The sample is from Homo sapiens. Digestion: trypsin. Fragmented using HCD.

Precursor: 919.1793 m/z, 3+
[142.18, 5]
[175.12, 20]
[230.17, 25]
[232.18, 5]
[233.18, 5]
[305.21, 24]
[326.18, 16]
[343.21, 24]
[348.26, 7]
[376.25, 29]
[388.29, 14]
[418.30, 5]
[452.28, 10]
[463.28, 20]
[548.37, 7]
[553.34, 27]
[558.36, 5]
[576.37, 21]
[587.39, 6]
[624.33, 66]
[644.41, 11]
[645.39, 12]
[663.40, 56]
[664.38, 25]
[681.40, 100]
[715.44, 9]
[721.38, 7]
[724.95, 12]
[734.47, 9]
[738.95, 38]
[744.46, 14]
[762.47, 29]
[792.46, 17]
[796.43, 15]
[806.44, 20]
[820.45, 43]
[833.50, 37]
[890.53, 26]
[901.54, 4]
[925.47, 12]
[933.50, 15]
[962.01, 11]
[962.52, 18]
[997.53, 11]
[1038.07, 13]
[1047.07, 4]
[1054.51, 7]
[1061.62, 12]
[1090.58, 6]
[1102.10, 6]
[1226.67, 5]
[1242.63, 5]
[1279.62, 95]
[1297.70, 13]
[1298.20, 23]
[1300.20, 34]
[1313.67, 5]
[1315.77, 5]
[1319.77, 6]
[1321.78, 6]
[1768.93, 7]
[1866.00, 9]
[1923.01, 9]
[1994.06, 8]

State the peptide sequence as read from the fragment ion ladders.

Converting the precursor at m/z 919.1793 (3+) to neutral mass gives 2754.516 Da.

Here is the y series, read from the C-terminus and starting from water plus a proton (19.018):
y1 175.12: +156.10 = R
y3 343.21: +168.09 = a gap that could be A + P
y5 553.34: +210.13 = a gap that could be L/I + P
y6 681.40: +128.06 = Q
y7 796.43: +115.03 = D
y8 925.47: +129.04 = E
y9 1054.51: +129.04 = E
y11 1279.62: +225.11 = a gap that could be P + Q
y13 1768.93: +489.31 = a gap that could be G + K(+304.21)
y15 1923.01: +154.08 = a gap that could be G + P
y16 1994.06: +71.05 = A
Remainder from the last y ion to MH+: 761.46 = an unread stretch

In the b series, reading runs from the N-terminus and begins at a proton (1.007):
b1 376.25: +375.24 = A with the terminal +304.21
b2 463.28: +87.03 = S
b3 576.37: +113.09 = L/I
b4 663.40: +87.03 = S
b5 762.47: +99.07 = V
b6 833.50: +71.03 = A
b7 890.53: +57.03 = G

Joining the ladders at b 890.53 and y 1768.93: 97.07 = P

What the steps support is [+304.2071]-ASLSVAGP[gap 489.31][gap 225.11]EEDQ[gap 210.13][gap 168.09]R; they leave the rest open. Read L as L or I.

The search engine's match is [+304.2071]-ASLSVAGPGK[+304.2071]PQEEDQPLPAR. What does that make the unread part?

489.31: GK[+304.2071], 489.324 by calculation
225.11: PQ, 225.111 by calculation
210.13: PL, 210.137 by calculation
168.09: PA, 168.090 by calculation
Total: 2754.516 Da calculated, 2754.516 Da from the precursor.

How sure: 0.99
Identified fragments:
y_1	175.12
whole tag	305.21
y_3-NH3	326.18
y_3	343.21
a_1	348.26
b_1	376.25
b_2	463.28
a_3	548.37
y_5	553.34
b_3-H2O	558.36
b_3	576.37
PGK[+304.2071] internal	587.39
GPGK[+304.2071] internal	644.41
b_4-H2O	645.39
b_4	663.40
y_6-NH3	664.38
y_6	681.40
GK[+304.2071]PQ internal	715.44
a_5	734.47
b_10++	738.95
b_5-H2O	744.46
b_5	762.47
y_7	796.43
b_6	833.50
b_7	890.53
y_8	925.47
y_14++	933.50
y_15++	962.01
y_15++ 13C	962.52
y_16++	997.53
b_15++	1038.07
y_17++	1047.07
y_9	1054.51
y_18++	1090.58
b_16++	1102.10
y_11	1279.62
y_13	1768.93
y_14	1866.00
y_15	1923.01
y_16	1994.06